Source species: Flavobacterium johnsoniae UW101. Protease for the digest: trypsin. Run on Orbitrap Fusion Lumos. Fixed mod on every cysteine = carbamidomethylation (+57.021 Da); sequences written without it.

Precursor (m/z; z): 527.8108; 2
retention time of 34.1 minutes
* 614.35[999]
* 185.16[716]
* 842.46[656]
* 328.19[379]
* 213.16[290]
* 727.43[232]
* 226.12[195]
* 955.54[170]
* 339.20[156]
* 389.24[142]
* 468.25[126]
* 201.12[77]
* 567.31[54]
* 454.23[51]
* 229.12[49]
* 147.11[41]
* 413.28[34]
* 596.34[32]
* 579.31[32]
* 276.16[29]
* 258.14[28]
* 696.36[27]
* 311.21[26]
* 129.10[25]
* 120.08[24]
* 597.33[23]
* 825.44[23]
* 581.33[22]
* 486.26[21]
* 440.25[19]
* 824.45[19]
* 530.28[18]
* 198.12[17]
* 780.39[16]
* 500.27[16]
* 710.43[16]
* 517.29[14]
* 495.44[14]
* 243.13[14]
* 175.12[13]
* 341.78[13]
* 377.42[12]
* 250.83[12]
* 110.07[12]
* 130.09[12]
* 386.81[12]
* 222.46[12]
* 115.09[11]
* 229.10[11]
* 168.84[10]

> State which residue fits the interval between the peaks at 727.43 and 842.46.
It works out to 115.03, which fits aspartate (D) (residue mass 115.03).

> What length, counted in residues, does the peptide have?
9 residues long.

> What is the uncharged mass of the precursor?
By the relation M = (m/z − 1.00728) × 2, M is 1053.607 Da.

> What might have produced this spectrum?
VLDIPQIEK
Confidence: 0.99

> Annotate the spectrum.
[(129.10, "y1-H2O"), (130.09, "y1-NH3"), (147.11, "y1"), (185.16, "a2"), (198.12, "int(PQ-CO)"), (201.12, "int(LD-CO)"), (213.16, "b2"), (226.12, "int(PQ)"), (229.12, "int(LD)"), (243.13, "int(IE)"), (258.14, "y2-H2O"), (276.16, "y2"), (328.19, "b3"), (339.20, "int(IPQ)"), (389.24, "y3"), (454.23, "int(DIPQ)"), (468.25, "int(PQIE)"), (500.27, "y4-NH3"), (517.29, "y4"), (596.34, "y5-H2O"), (614.35, "y5"), (727.43, "y6"), (824.45, "y7-H2O"), (825.44, "y7-NH3"), (842.46, "y7"), (955.54, "y8")]

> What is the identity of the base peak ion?
m/z 614.35 corresponds to y5, i.e. the last 5 residues (PQIEK), charge 1+.

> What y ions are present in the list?
y1, y2, y3, y4, y5, y6, y7 and y8.